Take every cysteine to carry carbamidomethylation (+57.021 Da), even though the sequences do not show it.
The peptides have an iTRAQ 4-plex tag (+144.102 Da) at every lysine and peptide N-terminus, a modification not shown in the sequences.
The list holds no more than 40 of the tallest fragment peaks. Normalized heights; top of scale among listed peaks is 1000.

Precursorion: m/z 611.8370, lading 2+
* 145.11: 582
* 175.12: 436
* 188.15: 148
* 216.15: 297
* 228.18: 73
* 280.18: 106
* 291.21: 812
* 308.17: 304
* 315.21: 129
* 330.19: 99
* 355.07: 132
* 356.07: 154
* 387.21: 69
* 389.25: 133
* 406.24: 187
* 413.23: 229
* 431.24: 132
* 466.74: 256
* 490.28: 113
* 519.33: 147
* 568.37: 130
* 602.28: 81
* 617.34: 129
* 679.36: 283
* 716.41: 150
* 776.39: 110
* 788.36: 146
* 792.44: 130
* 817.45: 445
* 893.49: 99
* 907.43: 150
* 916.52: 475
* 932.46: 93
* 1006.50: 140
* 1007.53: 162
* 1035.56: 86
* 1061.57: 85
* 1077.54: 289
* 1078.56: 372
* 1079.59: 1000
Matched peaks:
145.11,whole tag
188.15,a1
216.15,b1
291.21,y1
330.19,b2
406.24,y2
413.23,b3-H2O
431.24,b3
519.33,y3
679.36,y4
792.44,y5
893.49,y6
932.46,b7
1007.53,y7
Best hit: ANTLCIDK
Assignment confidence: very strong, 99%
Precursor mass error: -3.0 ppm
Share of listed intensity explained: 37%
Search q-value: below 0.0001
Species: Mus musculus
Residues the ladder does not order: none

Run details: Sample species: Mus musculus. Recorded for this sample: material: sperm; itraq mix: Cmtm4 knockout and wild type. The proteins had been digested by trypsin. Mass spectrometer used: Q Exactive.